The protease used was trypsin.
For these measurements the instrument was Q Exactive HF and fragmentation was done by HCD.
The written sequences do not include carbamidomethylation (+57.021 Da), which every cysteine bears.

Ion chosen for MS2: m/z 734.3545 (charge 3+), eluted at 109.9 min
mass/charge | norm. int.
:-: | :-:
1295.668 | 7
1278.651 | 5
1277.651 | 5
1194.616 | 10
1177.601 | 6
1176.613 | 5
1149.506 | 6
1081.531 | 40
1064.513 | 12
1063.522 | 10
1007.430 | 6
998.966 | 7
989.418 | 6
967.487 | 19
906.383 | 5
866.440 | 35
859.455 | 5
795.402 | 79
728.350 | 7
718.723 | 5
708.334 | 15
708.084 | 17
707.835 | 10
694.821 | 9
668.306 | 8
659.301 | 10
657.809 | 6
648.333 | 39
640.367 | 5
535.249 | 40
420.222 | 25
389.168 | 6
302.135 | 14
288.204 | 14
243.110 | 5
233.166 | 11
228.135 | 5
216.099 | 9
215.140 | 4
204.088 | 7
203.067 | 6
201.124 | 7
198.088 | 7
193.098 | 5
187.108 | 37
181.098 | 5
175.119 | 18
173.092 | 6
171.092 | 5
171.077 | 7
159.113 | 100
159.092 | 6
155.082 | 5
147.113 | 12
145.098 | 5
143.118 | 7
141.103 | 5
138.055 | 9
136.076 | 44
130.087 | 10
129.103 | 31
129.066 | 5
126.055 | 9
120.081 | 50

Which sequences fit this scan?
SVDSSTSNQTLNTAFIDSSAR [confident]

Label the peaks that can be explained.
159.113 a2+
795.402 y7+
120.081 immonium F
535.249 y5+
1081.531 y10+
648.333 y6+
187.108 b2+
866.440 y8+
420.222 y4+
967.487 y9+
175.119 y1+
302.135 b3+
1064.513 y10-NH3+
1063.522 y10-H2O+
1194.616 y11+
216.099 int NT
198.088 int NT-H2O
728.350 precursor-H2O+++
1295.668 y12+
998.966 y19-H2O++
173.092 int TA
1007.430 b10+
389.168 b4+
203.067 int DS
989.418 b10-H2O+
906.383 b9+
228.135 int LN
1176.613 y11-H2O+
243.110 int NQ
145.098 int TA-CO
1278.651 y12-H2O+ isotope
1277.651 y12-H2O+
155.082 int TA-H2O
215.140 int TL

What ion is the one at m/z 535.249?
You are looking at y5+ at m/z 535.249, which corresponds to the last 5 residues (DSSAR), charge 1+.

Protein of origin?
Titin (A0A8R2R2V0), residues 165 to 185; it is shared, with other genes numbering 1.